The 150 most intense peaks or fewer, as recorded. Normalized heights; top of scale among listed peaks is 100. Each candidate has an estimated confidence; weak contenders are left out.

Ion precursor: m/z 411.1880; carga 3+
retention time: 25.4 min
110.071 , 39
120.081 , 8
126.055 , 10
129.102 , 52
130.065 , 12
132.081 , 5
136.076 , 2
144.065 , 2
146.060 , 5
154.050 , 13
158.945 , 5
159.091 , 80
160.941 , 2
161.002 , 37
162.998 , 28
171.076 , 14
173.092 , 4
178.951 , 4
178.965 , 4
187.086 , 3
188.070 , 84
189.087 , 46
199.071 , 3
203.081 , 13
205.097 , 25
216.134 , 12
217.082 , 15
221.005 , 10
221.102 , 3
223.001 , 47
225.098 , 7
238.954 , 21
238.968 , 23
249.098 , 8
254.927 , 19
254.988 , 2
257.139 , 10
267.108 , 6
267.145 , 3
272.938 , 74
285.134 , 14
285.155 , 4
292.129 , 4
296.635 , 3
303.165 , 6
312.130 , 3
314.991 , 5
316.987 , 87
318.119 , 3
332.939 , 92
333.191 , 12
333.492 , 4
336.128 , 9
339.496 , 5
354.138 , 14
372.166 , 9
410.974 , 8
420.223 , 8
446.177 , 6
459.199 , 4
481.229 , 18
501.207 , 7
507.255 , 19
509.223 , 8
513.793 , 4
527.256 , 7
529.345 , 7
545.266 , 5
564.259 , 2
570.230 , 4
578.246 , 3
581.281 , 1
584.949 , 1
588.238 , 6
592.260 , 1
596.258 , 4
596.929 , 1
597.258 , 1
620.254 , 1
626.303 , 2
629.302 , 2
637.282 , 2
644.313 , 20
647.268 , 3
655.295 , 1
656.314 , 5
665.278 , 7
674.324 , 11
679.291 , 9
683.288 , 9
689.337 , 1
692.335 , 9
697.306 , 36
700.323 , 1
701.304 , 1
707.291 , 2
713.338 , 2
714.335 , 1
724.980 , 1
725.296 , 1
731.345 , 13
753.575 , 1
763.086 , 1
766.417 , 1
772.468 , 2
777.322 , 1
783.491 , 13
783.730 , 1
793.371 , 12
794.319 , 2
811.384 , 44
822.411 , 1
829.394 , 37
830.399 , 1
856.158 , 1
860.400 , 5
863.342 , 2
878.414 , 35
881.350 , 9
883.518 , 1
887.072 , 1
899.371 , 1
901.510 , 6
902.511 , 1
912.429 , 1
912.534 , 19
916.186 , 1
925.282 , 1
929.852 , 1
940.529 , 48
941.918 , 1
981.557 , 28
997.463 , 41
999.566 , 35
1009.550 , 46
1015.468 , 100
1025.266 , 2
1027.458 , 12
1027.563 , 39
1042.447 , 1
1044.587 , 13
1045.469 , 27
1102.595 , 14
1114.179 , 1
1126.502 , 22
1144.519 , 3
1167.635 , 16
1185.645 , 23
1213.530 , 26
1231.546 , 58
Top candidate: SEHFSHSSKW
Reliability: near certain
Runners-up: n/a
Mods: none
Formula: C55H74N16O17
Calculated mass: 1230.5418 Da
Precursor error: +0.3 ppm
Matched intensity: 34%
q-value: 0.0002
Order not fixed by the main ion series: none
Assigned peaks:
110.071,Imm-H
120.081,Imm-F
159.091,Imm-W
187.086,y1-H2O+
189.087,a2+
199.071,b2-H2O+
205.097,y1+
217.082,b2+
285.155,int(SSK-H2O)
303.165,int(SSK)
312.130,int(SHS)
333.191,y2+
336.128,b3-H2O+
354.138,b3+
372.166,int(HFS)
420.223,y3+
459.199,int(FSHS)
501.207,b4+
507.255,y4+
509.223,int(HFSH)
570.230,b5-H2O+
588.238,b5+
626.303,y5-H2O+
644.313,y5+
697.306,a6+
707.291,b6-H2O+
713.338,y6-H2O+
714.335,y6-H2O+ M+1
725.296,b6+
731.345,y6+
794.319,b7-H2O+
860.400,y7-H2O+
878.414,y7+
881.350,b8-H2O+
997.463,y8-H2O+
1015.468,y8+
1027.458,b9+
1126.502,y9-H2O+
1144.519,y9+
1231.546,parent+

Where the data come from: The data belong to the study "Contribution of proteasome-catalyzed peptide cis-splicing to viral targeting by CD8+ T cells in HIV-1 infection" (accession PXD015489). The material is from Homo sapiens. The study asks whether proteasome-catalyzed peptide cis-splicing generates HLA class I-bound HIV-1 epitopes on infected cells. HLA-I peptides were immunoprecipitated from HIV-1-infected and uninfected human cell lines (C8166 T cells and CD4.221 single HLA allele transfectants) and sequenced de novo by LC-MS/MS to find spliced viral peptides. Sample details: strain: C8166; material: T cell line cells; treatment: HIV-1 IIIB infection; extract: HLA class I-bound peptides (W6/32 immunoprecipitation). Prep note: protease digestion skipped. Instrument = Orbitrap Fusion Lumos.